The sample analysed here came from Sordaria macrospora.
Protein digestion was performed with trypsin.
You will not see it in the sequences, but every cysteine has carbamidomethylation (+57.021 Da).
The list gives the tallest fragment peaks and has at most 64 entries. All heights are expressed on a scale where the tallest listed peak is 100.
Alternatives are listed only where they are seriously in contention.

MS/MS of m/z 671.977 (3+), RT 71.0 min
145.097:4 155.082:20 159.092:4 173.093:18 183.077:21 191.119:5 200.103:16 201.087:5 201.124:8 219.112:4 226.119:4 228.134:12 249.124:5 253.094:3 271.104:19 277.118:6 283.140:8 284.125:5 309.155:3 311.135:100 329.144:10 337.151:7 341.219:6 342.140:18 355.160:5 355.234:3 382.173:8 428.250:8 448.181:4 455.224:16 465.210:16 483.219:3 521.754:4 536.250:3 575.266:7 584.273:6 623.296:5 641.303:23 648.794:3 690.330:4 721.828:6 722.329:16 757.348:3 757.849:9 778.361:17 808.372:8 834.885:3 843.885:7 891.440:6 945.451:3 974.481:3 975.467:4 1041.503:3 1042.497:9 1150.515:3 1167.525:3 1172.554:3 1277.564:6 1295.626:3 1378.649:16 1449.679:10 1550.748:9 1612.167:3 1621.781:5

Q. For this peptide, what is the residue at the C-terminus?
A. H (histidine).

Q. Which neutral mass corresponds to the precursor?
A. The m/z less the proton mass (1.00728), all multiplied by 3, is 2012.909 Da.

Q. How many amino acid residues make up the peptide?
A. 17 residues.

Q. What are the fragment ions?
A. 271.104 y2 +DH | 342.140 y3 +A | 455.224 y4 +L | 641.303 y5 +W | 778.361 y6 +H | 891.440 y7 +L | 721.828 y11(2+) | 757.348 y12(2+) +A | 201.087 b2 +EA | 329.144 b3 +Q | 253.094 y2-H2O | 219.112 y4-H2O(2+) | 623.296 y5-H2O | 974.481 y8-CH4SO | 575.266 y9-NH3(2+) | 1277.564 y10-H2O | 1378.649 y11-CH4SO | 1449.679 y12-CH4SO | 1621.781 y14-CH4SO | 183.077 b2-H2O | 311.135 b3-H2O | 382.173 b4-H2O | 483.219 b5-H2O | 1172.554 b11-CH4SO | 173.093 a2 | 200.103 int AQ | 249.124 int FE-CO | 277.118 int FE | 159.092 Imm-W

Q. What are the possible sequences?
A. EAQATAFEQM[+15.9949]LHWLADH (98%)

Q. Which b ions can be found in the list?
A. b2 and b3.

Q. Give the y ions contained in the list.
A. y2, y3, y4, y5, y6, y7, y11 and y12.